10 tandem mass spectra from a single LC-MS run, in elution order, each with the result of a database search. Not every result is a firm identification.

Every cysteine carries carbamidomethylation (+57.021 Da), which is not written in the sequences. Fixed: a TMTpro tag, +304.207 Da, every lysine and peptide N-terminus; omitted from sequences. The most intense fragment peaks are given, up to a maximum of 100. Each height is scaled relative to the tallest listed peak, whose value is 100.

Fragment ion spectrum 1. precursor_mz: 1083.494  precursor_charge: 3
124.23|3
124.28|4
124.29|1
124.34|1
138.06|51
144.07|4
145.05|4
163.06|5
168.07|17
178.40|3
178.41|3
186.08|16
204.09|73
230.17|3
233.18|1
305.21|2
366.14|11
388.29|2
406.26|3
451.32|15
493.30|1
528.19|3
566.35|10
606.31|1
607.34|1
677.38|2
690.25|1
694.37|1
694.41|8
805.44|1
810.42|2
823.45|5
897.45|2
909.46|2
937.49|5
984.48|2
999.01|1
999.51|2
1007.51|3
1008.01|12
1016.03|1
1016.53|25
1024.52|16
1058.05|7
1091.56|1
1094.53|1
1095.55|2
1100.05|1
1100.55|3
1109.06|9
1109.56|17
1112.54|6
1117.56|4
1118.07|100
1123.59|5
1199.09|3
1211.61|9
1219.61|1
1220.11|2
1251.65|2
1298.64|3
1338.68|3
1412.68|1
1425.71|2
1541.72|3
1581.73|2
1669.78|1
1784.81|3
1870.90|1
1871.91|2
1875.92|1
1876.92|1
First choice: TSN(HexNAc2Hex5)SSQVSNEQDK - 90%
Modified residues: an N-glycan of composition HexNAc2Hex5 on N3; Cleavages seen: 12 of 12; Taxon: Homo sapiens; Order not shown by the fragments: none
Fragment matches: 451.32 y1; 566.35 y2; 694.41 y3; 823.45 y4; 937.49 y5; 1024.52 y6; 1123.59 y7; 1251.65 y8; 1338.68 y9; 1425.71 y10; 406.26 b1; 493.30 b2; 607.34 b3; 694.37 b4; 909.46 b6; 1095.55 b8; 1581.73 b12; 677.38 y3-NH3; 805.44 y4-H2O; 138.06 ox HexNAc fragment; 144.07 ox HexNAc fragment; 168.07 ox HexNAc-2H2O; 186.08 ox HexNAc-H2O; 204.09 ox HexNAc; 366.14 ox HexHexNAc; 528.19 ox Hex2HexNAc; 1016.53 Y0 2+; 1118.07 Y1 2+; 1219.61 Y2 2+; 305.21 intact tag; 1220.11 Y2 2+ iso1

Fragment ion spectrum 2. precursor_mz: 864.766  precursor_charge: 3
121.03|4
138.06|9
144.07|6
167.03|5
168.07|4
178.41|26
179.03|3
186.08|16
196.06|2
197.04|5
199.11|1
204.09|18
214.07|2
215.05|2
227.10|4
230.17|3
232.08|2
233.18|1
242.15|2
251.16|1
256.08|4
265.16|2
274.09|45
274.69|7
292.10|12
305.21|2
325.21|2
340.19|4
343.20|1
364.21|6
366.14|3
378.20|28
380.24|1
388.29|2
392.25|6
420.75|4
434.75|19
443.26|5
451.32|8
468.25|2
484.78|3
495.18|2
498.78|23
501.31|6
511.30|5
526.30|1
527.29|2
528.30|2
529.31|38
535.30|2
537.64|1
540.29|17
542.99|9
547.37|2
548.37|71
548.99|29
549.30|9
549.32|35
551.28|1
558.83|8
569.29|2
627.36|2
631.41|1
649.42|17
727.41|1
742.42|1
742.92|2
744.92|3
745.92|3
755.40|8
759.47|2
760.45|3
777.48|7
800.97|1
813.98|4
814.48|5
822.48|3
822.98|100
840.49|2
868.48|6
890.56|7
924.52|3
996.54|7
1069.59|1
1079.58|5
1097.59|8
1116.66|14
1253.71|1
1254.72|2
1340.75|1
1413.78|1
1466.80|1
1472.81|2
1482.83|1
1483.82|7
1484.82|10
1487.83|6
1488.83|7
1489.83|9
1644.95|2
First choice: SHPELQTPK and O-linked sugar of composition HexNAc1Hex1NeuAc2 (+947.323 Da), position not fixed by the fragments - 90%
Fragment matches: 451.32 y1; 548.37 y2; 274.69 y2 2+; 649.42 y3; 325.21 y3 2+; 777.48 y4; 890.56 y5; 1116.66 y7; 558.83 y7 2+; 1253.71 y8; 627.36 y8 2+; 392.25 b1; 529.31 b2; 265.16 b2 2+; 755.40 b4; 378.20 b4 2+; 868.48 b5; 434.75 b5 2+; 996.54 b6; 498.78 b6 2+; 1097.59 b7; 549.30 b7 2+; 631.41 y3-H2O; 759.47 y4-H2O; 760.45 y4-NH3; 380.24 y4-H2O 2+; 511.30 b2-H2O; 1079.58 b7-H2O; 540.29 b7-H2O 2+; 501.31 a2; 727.41 a4; 840.49 a5; 1069.59 a7; 138.06 ox HexNAc fragment; 144.07 ox HexNAc fragment; 168.07 ox HexNAc-2H2O; 186.08 ox HexNAc-H2O; 204.09 ox HexNAc; 274.09 ox NeuAc-H2O; 292.10 ox NeuAc; 366.14 ox HexHexNAc; 548.99 Y0 3+; 822.98 Y0 2+; 924.52 Y1 2+; 1644.95 Y0; 199.11 int TP; 227.10 int PE; 242.15 int LQ; 340.19 int PEL; 343.20 int LQT; 468.25 int PELQ; 569.29 int PELQT; 305.21 intact tag; 549.32 Y0 3+ iso1; 1254.72 y8 iso1

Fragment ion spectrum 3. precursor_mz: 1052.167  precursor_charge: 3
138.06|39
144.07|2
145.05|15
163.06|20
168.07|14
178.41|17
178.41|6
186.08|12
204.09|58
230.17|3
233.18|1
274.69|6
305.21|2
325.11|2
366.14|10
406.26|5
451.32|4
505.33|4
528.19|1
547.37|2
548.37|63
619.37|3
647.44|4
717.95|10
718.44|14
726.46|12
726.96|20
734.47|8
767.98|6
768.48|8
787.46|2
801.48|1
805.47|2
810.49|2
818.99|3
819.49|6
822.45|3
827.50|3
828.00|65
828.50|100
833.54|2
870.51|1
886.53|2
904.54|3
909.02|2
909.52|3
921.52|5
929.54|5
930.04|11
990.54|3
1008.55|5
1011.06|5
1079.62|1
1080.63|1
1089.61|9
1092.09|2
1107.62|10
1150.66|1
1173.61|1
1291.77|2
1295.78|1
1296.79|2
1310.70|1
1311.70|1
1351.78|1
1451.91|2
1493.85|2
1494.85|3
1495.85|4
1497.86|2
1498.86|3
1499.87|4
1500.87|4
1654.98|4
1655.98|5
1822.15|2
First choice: TVN(HexNAc2Hex8)VSVPK - 90%
Modified residues: an N-glycan of composition HexNAc2Hex8 on N3; Cleavages seen: 7 of 7; Taxon: Homo sapiens; Order not shown by the fragments: none
Fragment matches: 451.32 y1; 548.37 y2; 274.69 y2 2+; 647.44 y3; 734.47 y4; 833.54 y5; 406.26 b1; 505.33 b2; 619.37 b3; 718.44 b4; 805.47 b5; 904.54 b6; 787.46 b5-H2O; 886.53 b6-H2O; 138.06 ox HexNAc fragment; 144.07 ox HexNAc fragment; 168.07 ox HexNAc-2H2O; 186.08 ox HexNAc-H2O; 204.09 ox HexNAc; 366.14 ox HexHexNAc; 528.19 ox Hex2HexNAc; 726.46 Y0 2+; 828.00 Y1 2+; 929.54 Y2 2+; 1451.91 Y0; 1654.98 Y1; 305.21 intact tag; 726.96 Y0 2+ iso1; 828.50 Y1 2+ iso1; 930.04 Y2 2+ iso1; 1655.98 Y1 iso1

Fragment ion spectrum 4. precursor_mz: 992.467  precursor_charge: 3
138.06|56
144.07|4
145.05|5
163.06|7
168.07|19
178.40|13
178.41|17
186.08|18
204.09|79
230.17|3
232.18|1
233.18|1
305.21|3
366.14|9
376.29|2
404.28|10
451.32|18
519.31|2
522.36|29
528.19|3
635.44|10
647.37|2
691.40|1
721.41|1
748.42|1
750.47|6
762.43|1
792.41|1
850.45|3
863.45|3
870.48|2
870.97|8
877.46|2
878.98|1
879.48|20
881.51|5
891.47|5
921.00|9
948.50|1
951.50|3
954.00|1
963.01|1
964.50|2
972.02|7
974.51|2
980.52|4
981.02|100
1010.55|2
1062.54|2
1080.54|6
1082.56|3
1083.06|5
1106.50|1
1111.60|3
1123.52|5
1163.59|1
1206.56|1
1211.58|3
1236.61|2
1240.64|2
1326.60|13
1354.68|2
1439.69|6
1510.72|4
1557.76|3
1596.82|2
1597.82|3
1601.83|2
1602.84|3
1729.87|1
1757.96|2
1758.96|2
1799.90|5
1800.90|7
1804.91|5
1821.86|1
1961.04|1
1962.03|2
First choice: VN(HexNAc2Hex5)ETEMDIAK picked at isotope +1 - 90%
Modified residues: an N-glycan of composition HexNAc2Hex5 on N2; Cleavages seen: 9 of 9; Taxon: Homo sapiens; Order not shown by the fragments: none
Fragment matches: 451.32 y1; 522.36 y2; 635.44 y3; 750.47 y4; 881.51 y5; 1010.55 y6; 1111.60 y7; 1240.64 y8; 1354.68 y9; 404.28 b1; 647.37 b3; 748.42 b4; 877.46 b5; 1123.52 b7; 1236.61 b8; 1106.50 b7-NH3; 376.29 a1; 138.06 ox HexNAc fragment; 144.07 ox HexNAc fragment; 168.07 ox HexNAc-2H2O; 186.08 ox HexNAc-H2O; 204.09 ox HexNAc; 366.14 ox HexHexNAc; 528.19 ox Hex2HexNAc; 879.48 Y0 2+; 981.02 Y1 2+; 1082.56 Y2 2+; 1163.59 Y3 2+; 1757.96 Y0; 1961.04 Y1; 305.21 intact tag; 1083.06 Y2 2+ iso1; 1758.96 Y0 iso1; 1962.03 Y1 iso1

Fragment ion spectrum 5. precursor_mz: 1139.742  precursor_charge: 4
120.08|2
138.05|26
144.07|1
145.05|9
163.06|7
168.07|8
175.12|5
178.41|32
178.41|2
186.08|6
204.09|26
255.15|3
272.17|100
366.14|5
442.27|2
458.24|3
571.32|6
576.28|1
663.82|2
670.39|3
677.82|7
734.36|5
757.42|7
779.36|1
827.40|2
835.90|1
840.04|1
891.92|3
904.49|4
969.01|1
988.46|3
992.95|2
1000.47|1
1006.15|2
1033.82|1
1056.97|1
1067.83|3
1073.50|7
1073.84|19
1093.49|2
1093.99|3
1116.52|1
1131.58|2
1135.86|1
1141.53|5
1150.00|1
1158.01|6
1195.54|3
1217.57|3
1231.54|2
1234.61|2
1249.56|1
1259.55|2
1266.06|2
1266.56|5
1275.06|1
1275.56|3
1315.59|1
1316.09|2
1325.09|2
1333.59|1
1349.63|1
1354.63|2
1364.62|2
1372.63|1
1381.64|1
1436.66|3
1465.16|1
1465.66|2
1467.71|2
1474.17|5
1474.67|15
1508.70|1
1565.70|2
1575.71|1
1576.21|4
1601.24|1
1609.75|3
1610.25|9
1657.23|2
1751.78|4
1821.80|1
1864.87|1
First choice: no confident match

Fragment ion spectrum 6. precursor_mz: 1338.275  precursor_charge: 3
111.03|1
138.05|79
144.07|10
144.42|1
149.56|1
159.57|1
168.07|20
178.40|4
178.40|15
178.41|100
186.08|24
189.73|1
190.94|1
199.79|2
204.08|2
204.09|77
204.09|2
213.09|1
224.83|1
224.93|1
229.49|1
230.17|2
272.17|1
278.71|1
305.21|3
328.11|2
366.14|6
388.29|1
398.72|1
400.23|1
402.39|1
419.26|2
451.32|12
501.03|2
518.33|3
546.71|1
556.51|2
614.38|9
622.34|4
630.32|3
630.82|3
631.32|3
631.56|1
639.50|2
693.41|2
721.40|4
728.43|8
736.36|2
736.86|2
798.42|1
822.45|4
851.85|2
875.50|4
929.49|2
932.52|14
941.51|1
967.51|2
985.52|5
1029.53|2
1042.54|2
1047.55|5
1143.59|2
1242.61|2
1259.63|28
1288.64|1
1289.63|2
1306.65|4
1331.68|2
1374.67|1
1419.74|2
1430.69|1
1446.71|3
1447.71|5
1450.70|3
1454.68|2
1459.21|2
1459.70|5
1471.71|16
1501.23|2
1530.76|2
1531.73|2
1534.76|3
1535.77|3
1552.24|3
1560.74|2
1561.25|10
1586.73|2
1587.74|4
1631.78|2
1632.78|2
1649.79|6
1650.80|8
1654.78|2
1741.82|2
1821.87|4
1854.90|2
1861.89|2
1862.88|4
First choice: N(HexNAc3Hex3)VTYGTYLDDPDPDDGFNYK - 90%
Modified residues: an N-glycan of composition HexNAc3Hex3 on N1; Cleavages seen: 11 of 19; Order not shown by the fragments: T3-D9, P11-D12, P13-D14
Fragment matches: 451.32 y1; 614.38 y2; 728.43 y3; 875.50 y4; 932.52 y5; 1047.55 y6; 1259.63 y8; 630.32 y8 2+; 1471.71 y10; 736.36 y10 2+; 1586.73 y11; 419.26 b1; 518.33 b2; 1331.68 b9; 1446.71 b10; 1029.53 y6-H2O; 1454.68 y10-NH3; 138.05 ox HexNAc fragment; 144.07 ox HexNAc fragment; 168.07 ox HexNAc-2H2O; 186.08 ox HexNAc-H2O; 204.09 ox HexNAc; 366.14 ox HexHexNAc; 1459.21 Y0 2+; 1560.74 Y1 2+; 213.09 int DP; 328.11 int DDP; 305.21 intact tag; 630.82 y8 2+ iso1; 631.32 y8 2+ iso2; 736.86 y10 2+ iso1; 1447.71 b10 iso1; 1459.70 Y0 2+ iso1; 1587.74 y11 iso1

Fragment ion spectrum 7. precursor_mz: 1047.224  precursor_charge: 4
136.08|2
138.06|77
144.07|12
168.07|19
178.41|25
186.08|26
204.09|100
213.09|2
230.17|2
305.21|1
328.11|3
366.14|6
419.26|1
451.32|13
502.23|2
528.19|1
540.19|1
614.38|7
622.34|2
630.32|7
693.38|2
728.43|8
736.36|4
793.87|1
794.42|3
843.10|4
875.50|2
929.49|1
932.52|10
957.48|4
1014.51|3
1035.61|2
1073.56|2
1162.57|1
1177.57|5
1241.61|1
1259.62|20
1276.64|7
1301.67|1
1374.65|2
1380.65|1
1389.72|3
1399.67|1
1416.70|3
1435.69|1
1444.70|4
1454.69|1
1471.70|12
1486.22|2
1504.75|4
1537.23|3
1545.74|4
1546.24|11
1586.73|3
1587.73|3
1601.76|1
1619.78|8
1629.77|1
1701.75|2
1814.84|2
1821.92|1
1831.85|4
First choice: unknown

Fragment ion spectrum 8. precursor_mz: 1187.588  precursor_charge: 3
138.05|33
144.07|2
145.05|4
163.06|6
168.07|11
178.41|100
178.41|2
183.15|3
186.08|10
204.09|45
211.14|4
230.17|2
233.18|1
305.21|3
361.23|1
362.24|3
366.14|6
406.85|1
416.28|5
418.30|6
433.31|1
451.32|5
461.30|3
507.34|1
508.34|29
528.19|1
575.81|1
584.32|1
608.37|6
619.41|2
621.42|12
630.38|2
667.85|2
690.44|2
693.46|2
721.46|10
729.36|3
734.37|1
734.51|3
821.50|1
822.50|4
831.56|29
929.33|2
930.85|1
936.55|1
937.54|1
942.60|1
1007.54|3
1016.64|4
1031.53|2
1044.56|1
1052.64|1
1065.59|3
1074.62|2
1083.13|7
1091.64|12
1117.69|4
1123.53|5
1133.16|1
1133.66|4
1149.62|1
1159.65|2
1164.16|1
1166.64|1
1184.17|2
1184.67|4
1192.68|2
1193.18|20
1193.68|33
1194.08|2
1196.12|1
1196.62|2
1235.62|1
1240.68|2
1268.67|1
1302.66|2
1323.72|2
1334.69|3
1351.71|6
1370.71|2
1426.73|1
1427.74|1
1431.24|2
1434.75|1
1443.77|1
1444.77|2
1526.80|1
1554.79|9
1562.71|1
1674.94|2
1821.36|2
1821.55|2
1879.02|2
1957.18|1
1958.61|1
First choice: GVFITN(HexNAc2Hex6)ETGQPLIGK - 90%
Modified residues: an N-glycan of composition HexNAc2Hex6 on N6; Cleavages seen: 13 of 14; Taxon: Homo sapiens; Order not shown by the fragments: G9-Q10
Fragment matches: 451.32 y1; 508.34 y2; 621.42 y3; 734.51 y4; 831.56 y5; 416.28 y5 2+; 1016.64 y7; 1117.69 y8; 362.24 b1; 461.30 b2; 608.37 b3; 721.46 b4; 822.50 b5; 936.55 b6; 1065.59 b7; 1166.64 b8; 1351.71 b10; 1674.94 b13; 942.60 y6-NH3; 1149.62 b8-NH3; 1334.69 b10-NH3; 433.31 a2; 693.46 a4; 1323.72 a10; 138.05 ox HexNAc fragment; 144.07 ox HexNAc fragment; 168.07 ox HexNAc-2H2O; 186.08 ox HexNAc-H2O; 204.09 ox HexNAc; 366.14 ox HexHexNAc; 528.19 ox Hex2HexNAc; 1091.64 Y0 2+; 1193.18 Y1 2+; 183.15 int PL-CO; 211.14 int PL; 305.21 intact tag; 1193.68 Y1 2+ iso1

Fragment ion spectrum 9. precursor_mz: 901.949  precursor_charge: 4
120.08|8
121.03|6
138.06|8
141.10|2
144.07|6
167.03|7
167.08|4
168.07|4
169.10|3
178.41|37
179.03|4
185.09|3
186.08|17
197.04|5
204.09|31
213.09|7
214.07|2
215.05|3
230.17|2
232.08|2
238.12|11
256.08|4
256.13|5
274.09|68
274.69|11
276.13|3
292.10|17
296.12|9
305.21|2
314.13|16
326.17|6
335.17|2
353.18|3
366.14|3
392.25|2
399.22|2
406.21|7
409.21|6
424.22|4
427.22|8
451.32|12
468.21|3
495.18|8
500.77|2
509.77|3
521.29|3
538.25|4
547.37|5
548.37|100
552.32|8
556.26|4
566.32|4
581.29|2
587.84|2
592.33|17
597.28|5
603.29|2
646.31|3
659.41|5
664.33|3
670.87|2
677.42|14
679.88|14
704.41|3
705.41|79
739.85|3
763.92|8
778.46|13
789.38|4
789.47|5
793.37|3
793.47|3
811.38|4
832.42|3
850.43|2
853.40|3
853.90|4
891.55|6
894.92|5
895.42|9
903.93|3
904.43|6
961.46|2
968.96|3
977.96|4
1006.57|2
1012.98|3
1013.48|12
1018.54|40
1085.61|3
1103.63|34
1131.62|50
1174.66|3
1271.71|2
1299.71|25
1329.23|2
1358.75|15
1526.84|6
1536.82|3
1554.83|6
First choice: SEALPTDLPAPSAPDLTEPK, carrying O-linked sugar of composition HexNAc1Hex1NeuAc2 (+947.323 Da) at an undetermined site - 90%
Fragment matches: 451.32 y1; 548.37 y2; 274.69 y2 2+; 677.42 y3; 778.46 y4; 891.55 y5; 1006.57 y6; 1103.63 y7; 552.32 y7 2+; 1174.66 y8; 587.84 y8 2+; 1358.75 y10; 679.88 y10 2+; 1526.84 y12; 763.92 y12 2+; 392.25 b1; 521.29 b2; 592.33 b3; 705.41 b4; 1018.54 b7; 1131.62 b8; 1299.71 b10; 1554.83 b13; 659.41 y3-H2O; 1085.61 y7-H2O; 670.87 y10-H2O 2+; 1536.82 b13-H2O; 1271.71 a10; 138.06 ox HexNAc fragment; 144.07 ox HexNAc fragment; 168.07 ox HexNAc-2H2O; 186.08 ox HexNAc-H2O; 204.09 ox HexNAc; 274.09 ox NeuAc-H2O; 292.10 ox NeuAc; 366.14 ox HexHexNAc; 1329.23 Y0 2+; 141.10 int PA-CO; 167.08 int PS-H2O; 169.10 int PA; 185.09 int PS; 213.09 int PD; 238.12 int APS-H2O; 256.13 int APS; 296.12 int PTD-H2O; 314.13 int PTD; 326.17 int DLP; 353.18 int PAPS; 424.22 int PAPSA; 427.22 int LPTD; 468.21 int PSAPD; 556.26 int PDLTE; 581.29 int PSAPDL; 305.21 intact tag

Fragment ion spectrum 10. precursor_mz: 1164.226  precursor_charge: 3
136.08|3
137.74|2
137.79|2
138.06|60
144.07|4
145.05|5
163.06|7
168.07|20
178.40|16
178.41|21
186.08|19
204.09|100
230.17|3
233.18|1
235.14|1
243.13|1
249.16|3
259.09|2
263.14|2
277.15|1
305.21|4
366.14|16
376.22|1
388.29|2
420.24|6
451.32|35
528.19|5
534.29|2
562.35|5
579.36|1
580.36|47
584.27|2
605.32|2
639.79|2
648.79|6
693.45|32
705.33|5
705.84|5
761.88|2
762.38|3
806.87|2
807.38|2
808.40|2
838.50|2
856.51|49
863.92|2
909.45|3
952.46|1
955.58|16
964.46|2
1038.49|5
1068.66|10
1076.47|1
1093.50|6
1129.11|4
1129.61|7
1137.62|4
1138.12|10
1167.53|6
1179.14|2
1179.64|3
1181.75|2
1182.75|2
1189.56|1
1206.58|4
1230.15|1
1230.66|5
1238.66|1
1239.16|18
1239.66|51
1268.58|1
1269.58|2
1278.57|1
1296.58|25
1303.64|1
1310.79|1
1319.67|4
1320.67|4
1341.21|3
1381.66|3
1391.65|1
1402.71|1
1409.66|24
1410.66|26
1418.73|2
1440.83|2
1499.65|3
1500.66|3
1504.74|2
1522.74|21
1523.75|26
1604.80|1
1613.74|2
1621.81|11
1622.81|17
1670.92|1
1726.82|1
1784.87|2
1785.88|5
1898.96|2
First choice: DN(HexNAc2Hex5)ATEEEILVYLEK - 90%
Modified residues: an N-glycan of composition HexNAc2Hex5 on N2; Cleavages seen: 11 of 13; Taxon: Homo sapiens; Order not shown by the fragments: T4-E6
Fragment matches: 451.32 y1; 580.36 y2; 693.45 y3; 856.51 y4; 955.58 y5; 1068.66 y6; 1181.75 y7; 1310.79 y8; 420.24 b1; 534.29 b2; 605.32 b3; 964.46 b6; 1093.50 b7; 1206.58 b8; 1319.67 b9; 1418.73 b10; 562.35 y2-H2O; 838.50 y4-H2O; 1076.47 b7-NH3; 1189.56 b8-NH3; 138.06 ox HexNAc fragment; 144.07 ox HexNAc fragment; 168.07 ox HexNAc-2H2O; 186.08 ox HexNAc-H2O; 204.09 ox HexNAc; 366.14 ox HexHexNAc; 528.19 ox Hex2HexNAc; 1137.62 Y0 2+; 1239.16 Y1 2+; 235.14 int VY-CO; 243.13 int EI; 249.16 int YL-CO; 259.09 int EE; 263.14 int VY; 277.15 int YL; 376.22 int LVY; 136.08 imm. Y; 305.21 intact tag; 1138.12 Y0 2+ iso1; 1182.75 y7 iso1; 1239.66 Y1 2+ iso1; 1320.67 b9 iso1

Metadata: Sampled organism(s): Homo sapiens. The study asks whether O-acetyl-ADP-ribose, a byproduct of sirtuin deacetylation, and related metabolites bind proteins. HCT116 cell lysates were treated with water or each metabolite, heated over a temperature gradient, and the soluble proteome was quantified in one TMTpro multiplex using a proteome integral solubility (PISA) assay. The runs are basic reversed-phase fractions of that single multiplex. Sample details: strain: HCT116; material: cell lysate; extract: soluble fraction after 48-58 °C heat gradient; multiplexed treatments: water control, O-acetyl-ADP-ribose, ADP-ribose, nicotinamide, NAD, AMP (1 mM each). The digestion used trypsin. The instrument was Orbitrap Fusion Lumos, and the fragmentation method was HCD.